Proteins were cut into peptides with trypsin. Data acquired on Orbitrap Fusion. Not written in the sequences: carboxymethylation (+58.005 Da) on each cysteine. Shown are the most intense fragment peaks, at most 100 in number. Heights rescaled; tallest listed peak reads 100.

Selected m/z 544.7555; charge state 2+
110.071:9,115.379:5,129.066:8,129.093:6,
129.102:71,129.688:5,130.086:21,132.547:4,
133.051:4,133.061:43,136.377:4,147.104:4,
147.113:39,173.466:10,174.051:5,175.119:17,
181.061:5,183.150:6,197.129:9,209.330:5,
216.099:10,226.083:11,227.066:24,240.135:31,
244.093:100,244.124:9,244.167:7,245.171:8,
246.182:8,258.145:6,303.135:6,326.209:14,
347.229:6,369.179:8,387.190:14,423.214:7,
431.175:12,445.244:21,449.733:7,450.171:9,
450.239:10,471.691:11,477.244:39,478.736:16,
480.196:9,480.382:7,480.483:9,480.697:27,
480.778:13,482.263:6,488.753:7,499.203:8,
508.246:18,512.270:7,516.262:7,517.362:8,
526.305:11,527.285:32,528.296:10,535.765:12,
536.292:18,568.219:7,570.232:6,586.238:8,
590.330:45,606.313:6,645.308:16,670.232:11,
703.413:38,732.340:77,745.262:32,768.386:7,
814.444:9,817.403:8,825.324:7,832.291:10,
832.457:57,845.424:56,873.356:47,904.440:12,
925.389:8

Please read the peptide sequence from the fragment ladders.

The precursor, m/z 544.7555 with charge state 2+, has neutral mass 1087.496 Da.

The y-ion series, read from the C-terminus, with a start of 19.018 (water plus a proton):
y1 147.113: +128.095 = K
y2 246.182: +99.069 = V
y3 347.229: +101.047 = T
y4 508.246: +161.017 = C(+58.01)
y5 645.308: +137.062 = H
y6 732.340: +87.032 = S
y7 845.424: +113.084 = L/I
Final y -> MH+: 243.08 = possibly D + Q, or E + N (order not shown)

Sequence with mass gaps: [gap 243.08]LSHCTVK. L is written for L/I.

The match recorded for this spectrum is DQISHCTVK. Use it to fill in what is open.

243.08 = DQ (calculated 243.086)
Total: 1087.497 Da calculated, 1087.496 Da from the precursor.

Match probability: 99%
Annotated peaks: 244.093 [b2], 732.340 [y6], 129.102 [y1-H2O], 845.424 [y7], 147.113 [y1], 227.066 [b2-NH3], 130.086 [y1-NH3], 508.246 [y4], 478.736 [y8-NH3(2+)], 645.308 [y5], 226.083 [b2-H2O], 216.099 [a2], 110.071 [imm H], 246.182 [y2], 925.389 [b8-NH3], 423.214 [y7(2+)], 825.324 [b7-H2O], 347.229 [y3]